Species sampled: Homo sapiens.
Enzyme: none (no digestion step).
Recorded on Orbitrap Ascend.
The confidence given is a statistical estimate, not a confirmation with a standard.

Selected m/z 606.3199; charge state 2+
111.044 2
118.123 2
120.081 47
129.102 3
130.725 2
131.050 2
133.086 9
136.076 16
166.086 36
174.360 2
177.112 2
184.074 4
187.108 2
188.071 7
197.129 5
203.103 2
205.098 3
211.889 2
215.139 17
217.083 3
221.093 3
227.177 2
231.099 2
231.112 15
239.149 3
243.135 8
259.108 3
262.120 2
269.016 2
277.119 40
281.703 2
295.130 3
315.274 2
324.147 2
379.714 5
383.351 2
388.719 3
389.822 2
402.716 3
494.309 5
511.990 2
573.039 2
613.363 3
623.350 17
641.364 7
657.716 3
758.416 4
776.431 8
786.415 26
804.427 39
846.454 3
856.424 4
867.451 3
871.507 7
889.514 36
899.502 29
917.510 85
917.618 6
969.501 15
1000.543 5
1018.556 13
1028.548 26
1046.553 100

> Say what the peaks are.
y1 +F: 166.086
y2 +E: 295.130
y6: 856.424
y7 +I: 969.501
b2 +EL: 243.135
b5 +IRE: 641.364
b6 +Y: 804.427
b6²⁺: 402.716
b7 +L: 917.510
b8 +E: 1046.553
y2-H2O: 277.119
b4-H2O: 494.309
b5-H2O: 623.350
b6-H2O: 786.415
b7-H2O: 899.502
b8-H2O: 1028.548
a2: 215.139
a6: 776.431
a7: 889.514
a8: 1018.556
internal LI: 227.177
immonium F: 120.081
immonium Y: 136.076

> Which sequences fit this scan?
1. ELIREYLEF - 99%